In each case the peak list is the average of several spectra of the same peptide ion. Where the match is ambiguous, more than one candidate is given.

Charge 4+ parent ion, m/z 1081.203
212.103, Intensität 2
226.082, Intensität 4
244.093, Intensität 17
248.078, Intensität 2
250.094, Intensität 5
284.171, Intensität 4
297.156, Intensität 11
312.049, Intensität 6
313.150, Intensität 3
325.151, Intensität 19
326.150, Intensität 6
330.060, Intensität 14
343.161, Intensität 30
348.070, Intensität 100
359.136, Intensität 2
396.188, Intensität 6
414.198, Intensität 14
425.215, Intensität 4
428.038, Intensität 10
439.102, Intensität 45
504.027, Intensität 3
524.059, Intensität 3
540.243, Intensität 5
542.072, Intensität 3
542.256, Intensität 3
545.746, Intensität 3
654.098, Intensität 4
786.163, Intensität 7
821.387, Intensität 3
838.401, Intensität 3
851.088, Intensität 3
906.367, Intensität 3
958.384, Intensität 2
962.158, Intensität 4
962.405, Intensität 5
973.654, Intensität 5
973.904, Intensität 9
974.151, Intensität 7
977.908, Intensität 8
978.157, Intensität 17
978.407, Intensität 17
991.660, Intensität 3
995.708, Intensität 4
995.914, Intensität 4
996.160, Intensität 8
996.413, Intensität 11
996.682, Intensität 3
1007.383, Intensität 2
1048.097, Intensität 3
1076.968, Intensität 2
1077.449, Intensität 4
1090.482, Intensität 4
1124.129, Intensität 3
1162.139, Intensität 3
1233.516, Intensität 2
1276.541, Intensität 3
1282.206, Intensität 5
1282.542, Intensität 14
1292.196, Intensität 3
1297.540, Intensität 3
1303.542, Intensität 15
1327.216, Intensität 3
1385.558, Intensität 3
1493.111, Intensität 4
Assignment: ENVAPNNVDNNGVNTGSGGTM[Oxidation]LHSDGSSM[Oxidation]NNDGM[Oxidation]TKDEEHK
Confidence: 0.90
Other contenders: none
Modified residues: oxidation on M21, oxidation on M29 and oxidation on M34 | Calculated monoisotopic mass: 4320.7826 Da | Protein's organism: Escherichia coli | Stretches of unproven order: E1-N2, P5-V8, D9-V13, N14-T15, G16-H23, S24-D25, G26-D32, G33-D37, H40-K41
Annotation:
212.103, Intensität 2 "none"
226.082, Intensität 4 "b2-H2O"
244.093, Intensität 17 "b2"
248.078, Intensität 2 "none"
250.094, Intensität 5 "none"
284.171, Intensität 4 "y2"
297.156, Intensität 11 "none"
312.049, Intensität 6 "none"
313.150, Intensität 3 "none"
325.151, Intensität 19 "b3-H2O"
326.150, Intensität 6 "int(PNN)"
330.060, Intensität 14 "none"
343.161, Intensität 30 "b3"
348.070, Intensität 100 "none"
359.136, Intensität 2 "none"
396.188, Intensität 6 "b4-H2O"
414.198, Intensität 14 "b4"
425.215, Intensität 4 "int(PNNV)"
428.038, Intensität 10 "none"
439.102, Intensität 45 "none"
504.027, Intensität 3 "none"
524.059, Intensität 3 "none"
540.243, Intensität 5 "int(PNNVD)"
542.072, Intensität 3 "none"
542.256, Intensität 3 "y4"
545.746, Intensität 3 "y9^2"
654.098, Intensität 4 "none"
786.163, Intensität 7 "none"
821.387, Intensität 3 "b8-NH3"
838.401, Intensität 3 "b8"
851.088, Intensität 3 "none"
906.367, Intensität 3 "y16^2"
958.384, Intensität 2 "none"
962.158, Intensität 4 "none"
962.405, Intensität 5 "none"
973.654, Intensität 5 "none"
973.904, Intensität 9 "none"
974.151, Intensität 7 "none"
977.908, Intensität 8 "none"
978.157, Intensität 17 "none"
978.407, Intensität 17 "none"
991.660, Intensität 3 "none"
995.708, Intensität 4 "none"
995.914, Intensität 4 "none"
996.160, Intensität 8 "none"
996.413, Intensität 11 "none"
996.682, Intensität 3 "none"
1007.383, Intensität 2 "y18^2"
1048.097, Intensität 3 "none"
1076.968, Intensität 2 "none"
1077.449, Intensität 4 "none"
1090.482, Intensität 4 "y9"
1124.129, Intensität 3 "none"
1162.139, Intensität 3 "y33^3"
1233.516, Intensität 2 "none"
1276.541, Intensität 3 "none"
1282.206, Intensität 5 "none"
1282.542, Intensität 14 "none"
1292.196, Intensität 3 "none"
1297.540, Intensität 3 "none"
1303.542, Intensität 15 "y37^3"
1327.216, Intensität 3 "y38^3"
1385.558, Intensität 3 "y26^2"
1493.111, Intensität 4 "y28^2"

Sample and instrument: The sample was taken from Escherichia coli. Ions fragmented via HCD.